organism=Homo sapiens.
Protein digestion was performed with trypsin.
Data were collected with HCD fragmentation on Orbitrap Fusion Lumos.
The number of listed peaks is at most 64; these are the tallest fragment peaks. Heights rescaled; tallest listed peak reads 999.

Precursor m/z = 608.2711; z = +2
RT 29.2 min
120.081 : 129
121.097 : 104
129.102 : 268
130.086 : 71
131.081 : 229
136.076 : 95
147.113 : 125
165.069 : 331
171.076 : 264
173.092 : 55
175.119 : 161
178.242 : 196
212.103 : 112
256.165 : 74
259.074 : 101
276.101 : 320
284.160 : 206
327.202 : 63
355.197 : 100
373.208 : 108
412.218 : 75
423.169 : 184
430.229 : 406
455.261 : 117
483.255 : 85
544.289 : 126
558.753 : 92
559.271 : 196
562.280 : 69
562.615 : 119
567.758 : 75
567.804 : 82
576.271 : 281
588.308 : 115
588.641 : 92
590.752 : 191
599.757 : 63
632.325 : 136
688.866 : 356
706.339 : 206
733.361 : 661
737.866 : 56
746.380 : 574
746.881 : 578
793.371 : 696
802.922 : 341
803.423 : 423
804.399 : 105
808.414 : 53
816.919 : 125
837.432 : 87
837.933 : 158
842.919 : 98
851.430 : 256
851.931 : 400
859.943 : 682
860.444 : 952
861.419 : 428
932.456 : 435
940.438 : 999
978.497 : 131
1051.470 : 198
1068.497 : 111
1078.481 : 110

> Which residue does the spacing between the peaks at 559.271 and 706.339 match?
The residue matching the gap of 147.068 is phenylalanine (F), residue mass 147.068.

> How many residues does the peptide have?
10 residues in total.

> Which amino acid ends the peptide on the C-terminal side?
The residue is lysine (K).

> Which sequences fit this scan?
M(+15.99)QFSFEGPEK (0.99)

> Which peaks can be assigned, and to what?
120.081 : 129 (imm. F)
121.097 : 104 (unknown)
129.102 : 268 (y(1)-H2O)
130.086 : 71 (y(1)-NH3)
131.081 : 229 (unknown)
136.076 : 95 (unknown)
147.113 : 125 (y(1))
165.069 : 331 (unknown)
171.076 : 264 (unknown)
173.092 : 55 (unknown)
175.119 : 161 (unknown)
178.242 : 196 (unknown)
212.103 : 112 (b(2)-CH4SO)
256.165 : 74 (unknown)
259.074 : 101 (b(2)-NH3)
276.101 : 320 (b(2))
284.160 : 206 (unknown)
327.202 : 63 (unknown)
355.197 : 100 (y(3)-H2O)
373.208 : 108 (y(3))
412.218 : 75 (y(4)-H2O)
423.169 : 184 (b(3))
430.229 : 406 (y(4))
455.261 : 117 (unknown)
483.255 : 85 (unknown)
544.289 : 126 (unknown)
558.753 : 92 (unknown)
559.271 : 196 (y(5))
562.280 : 69 (unknown)
562.615 : 119 (unknown)
567.758 : 75 (unknown)
567.804 : 82 (unknown)
576.271 : 281 (precursor-CH4SO++)
588.308 : 115 (unknown)
588.641 : 92 (unknown)
590.752 : 191 (unknown)
599.757 : 63 (precursor-NH3++)
632.325 : 136 (unknown)
688.866 : 356 (unknown)
706.339 : 206 (y(6))
733.361 : 661 (unknown)
737.866 : 56 (unknown)
746.380 : 574 (unknown)
746.881 : 578 (unknown)
793.371 : 696 (y(7))
802.922 : 341 (unknown)
803.423 : 423 (unknown)
804.399 : 105 (unknown)
808.414 : 53 (unknown)
816.919 : 125 (unknown)
837.432 : 87 (unknown)
837.933 : 158 (unknown)
842.919 : 98 (unknown)
851.430 : 256 (unknown)
851.931 : 400 (unknown)
859.943 : 682 (unknown)
860.444 : 952 (unknown)
861.419 : 428 (unknown)
932.456 : 435 (unknown)
940.438 : 999 (y(8))
978.497 : 131 (unknown)
1051.470 : 198 (y(9)-NH3)
1068.497 : 111 (y(9))
1078.481 : 110 (unknown)

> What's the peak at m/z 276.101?
m/z 276.101 = b(2); the first 2 residues (MQ), charge 1+.